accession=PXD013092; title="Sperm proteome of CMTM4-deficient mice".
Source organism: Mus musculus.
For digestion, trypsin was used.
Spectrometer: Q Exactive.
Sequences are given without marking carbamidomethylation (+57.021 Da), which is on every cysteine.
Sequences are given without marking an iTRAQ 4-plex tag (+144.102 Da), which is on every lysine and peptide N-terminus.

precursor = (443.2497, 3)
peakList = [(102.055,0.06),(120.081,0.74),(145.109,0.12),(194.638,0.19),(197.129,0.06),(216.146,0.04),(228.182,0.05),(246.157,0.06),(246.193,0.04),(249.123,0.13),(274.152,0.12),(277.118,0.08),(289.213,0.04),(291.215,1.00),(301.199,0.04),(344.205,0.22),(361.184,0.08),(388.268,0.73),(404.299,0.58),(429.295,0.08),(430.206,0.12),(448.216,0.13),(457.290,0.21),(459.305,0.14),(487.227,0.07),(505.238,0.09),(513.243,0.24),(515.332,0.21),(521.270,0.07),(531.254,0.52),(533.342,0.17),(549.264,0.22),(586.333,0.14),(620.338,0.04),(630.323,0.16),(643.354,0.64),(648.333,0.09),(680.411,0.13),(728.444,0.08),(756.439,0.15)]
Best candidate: ESSTVFELK
Match confidence: confident
Theoretical neutral mass: 1326.7275 Da | Precursor mass error: -0.1 ppm | Matched intensity: 60% | Bonds covered: 8 of 8 | Taxon: Mus musculus | Precursor neutral mass: 1326.727 Da
Peak assignments:
y1: 291.215
F immonium: 120.081
y2: 404.299
b4-H2O: 531.254
b4: 549.264
y3-H2O: 515.332
y3: 533.342
b5-H2O: 630.323
y4: 680.411
internal FE-CO: 249.123
b3: 448.216
b3-H2O: 430.206
b1: 274.152
intact tag: 145.109
b5: 648.333
b2: 361.184
internal FE: 277.118
a4: 521.270
E immonium: 102.055
a1: 246.157
a5: 620.338